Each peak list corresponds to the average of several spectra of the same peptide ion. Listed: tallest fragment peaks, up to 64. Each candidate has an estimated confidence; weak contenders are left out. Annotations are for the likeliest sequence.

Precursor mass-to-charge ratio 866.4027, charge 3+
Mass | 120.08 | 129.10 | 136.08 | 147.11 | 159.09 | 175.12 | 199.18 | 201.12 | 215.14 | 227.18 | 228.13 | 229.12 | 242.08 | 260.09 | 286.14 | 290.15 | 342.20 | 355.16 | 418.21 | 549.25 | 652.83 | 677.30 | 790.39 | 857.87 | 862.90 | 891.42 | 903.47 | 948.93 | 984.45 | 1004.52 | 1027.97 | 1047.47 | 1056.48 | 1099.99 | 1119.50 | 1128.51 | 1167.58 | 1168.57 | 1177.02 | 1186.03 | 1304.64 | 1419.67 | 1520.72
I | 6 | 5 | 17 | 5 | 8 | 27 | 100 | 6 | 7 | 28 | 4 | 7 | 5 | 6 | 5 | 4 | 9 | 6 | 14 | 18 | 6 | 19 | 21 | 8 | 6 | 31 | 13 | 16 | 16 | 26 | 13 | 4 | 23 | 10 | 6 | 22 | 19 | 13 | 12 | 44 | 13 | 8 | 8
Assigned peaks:
- y(1) +R, 175.12
- y(2) +D, 290.15
- y(4) +GA, 418.21
- y(5) +M, 549.25
- y(6) +Q, 677.30
- y(7) +L, 790.39
- y(8) +L, 903.47
- y(9) +T, 1004.52
- y(10) +Y, 1167.58
- y(11) +H, 1304.64
- y(11)++, 652.83
- y(12) +D, 1419.67
- y(13) +T, 1520.72
- y(15)++ +GF, 862.90
- y(16)++ +G, 891.42
- y(17)++ +D, 948.93
- y(18)++ +A, 984.45
- y(19)++ +S, 1027.97
- y(20)++ +G, 1056.48
- y(21)++ +S, 1099.99
- y(22)++ +G, 1128.51
- y(23)++ +N(+0.98), 1186.03
- b(2) +LL, 227.18
- b(3) +N(+0.98), 342.20
- y(20)-H2O++, 1047.47
- y(22)-H2O++, 1119.50
- y(23)-H2O++, 1177.02
- a(2), 199.18
- int(LN(+0.98)-CO), 201.12
- int(TL), 215.14
- int(LN(+0.98)), 229.12
- int(N(+0.98)GS-H2O), 242.08
- int(N(+0.98)GS), 260.09
- int(LN(+0.98)G), 286.14
- Imm-F, 120.08
- Imm-Y, 136.08
- y(10) iso1, 1168.57
Rank 1: LLN(+0.98)GSGSADGGFTDHYTLLQMGADR (confident, 99%)
Modified residues: deamidation on N3
Chemical formula: C110H169N31O40S
Share of listed intensity explained: 94%
Backbone bonds with an ion: 21 of 24
Order taken from the database: G11-F12, G22-A23

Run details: Origin (species): Escherichia coli. Fragmentation was done with HCD.